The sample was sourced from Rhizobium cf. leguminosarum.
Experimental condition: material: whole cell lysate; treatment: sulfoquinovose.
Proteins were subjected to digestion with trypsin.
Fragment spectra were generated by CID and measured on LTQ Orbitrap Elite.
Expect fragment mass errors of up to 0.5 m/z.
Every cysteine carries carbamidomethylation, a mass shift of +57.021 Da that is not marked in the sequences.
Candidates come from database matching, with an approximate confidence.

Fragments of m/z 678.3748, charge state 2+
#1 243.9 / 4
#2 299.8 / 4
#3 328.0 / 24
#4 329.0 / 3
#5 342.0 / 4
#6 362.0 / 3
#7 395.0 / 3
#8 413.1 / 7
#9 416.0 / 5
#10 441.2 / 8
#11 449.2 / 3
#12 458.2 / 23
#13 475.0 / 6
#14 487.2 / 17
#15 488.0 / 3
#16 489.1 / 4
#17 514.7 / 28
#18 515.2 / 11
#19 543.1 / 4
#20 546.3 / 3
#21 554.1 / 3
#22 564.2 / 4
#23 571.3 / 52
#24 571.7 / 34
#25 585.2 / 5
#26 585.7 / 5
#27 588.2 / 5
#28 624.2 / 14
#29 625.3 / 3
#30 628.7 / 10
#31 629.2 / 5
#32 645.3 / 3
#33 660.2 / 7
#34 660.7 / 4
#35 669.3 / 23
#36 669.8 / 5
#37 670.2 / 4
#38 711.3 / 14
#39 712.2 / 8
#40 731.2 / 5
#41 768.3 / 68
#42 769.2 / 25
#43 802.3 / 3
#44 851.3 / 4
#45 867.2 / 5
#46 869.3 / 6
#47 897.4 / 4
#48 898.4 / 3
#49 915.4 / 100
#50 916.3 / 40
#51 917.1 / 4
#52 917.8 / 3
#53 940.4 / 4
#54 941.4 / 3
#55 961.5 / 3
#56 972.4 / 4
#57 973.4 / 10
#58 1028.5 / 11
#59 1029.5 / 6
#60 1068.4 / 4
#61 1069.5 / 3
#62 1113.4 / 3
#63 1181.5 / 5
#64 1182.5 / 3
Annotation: 416.0 [y_3 +QLR], 487.2 [y_4 +A], 624.2 [y_5 +H], 711.3 [y_6 +S], 768.3 [y_7 +G], 915.4 [y_8 +F], 458.2 [y_8^2], 1028.5 [y_9 +I], 514.7 [y_9^2], 571.3 [y_10^2 +L], 628.7 [y_11^2 +D], 328.0 [b_3 +VDL], 441.2 [b_4 +I], 588.2 [b_5 +F], 645.3 [b_6 +G], 869.3 [b_8 +SH], 940.4 [b_9 +A], 1068.4 [b_10 +Q], 1181.5 [b_11 +L], 897.4 [y_8-H2O], 851.3 [b_8-H2O], 413.1 [a_4], 669.3 [parent-H2O^2], 488.0 [y_4 iso1], 625.3 [y_5 iso1], 712.2 [y_6 iso1], 769.2 [y_7 iso1], 916.3 [y_8 iso1], 1029.5 [y_9 iso1], 1069.5 [b_10 iso1], 1182.5 [b_11 iso1]
Best hit: VDLIFGSHAQLR
Match confidence: 0.99
Alternatives: none
Molecular formula: C61H98N18O17
Monoisotopic mass: 1354.7357 Da
Backbone bonds with an ion: 11 of 11
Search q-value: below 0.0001
Order taken from the database: none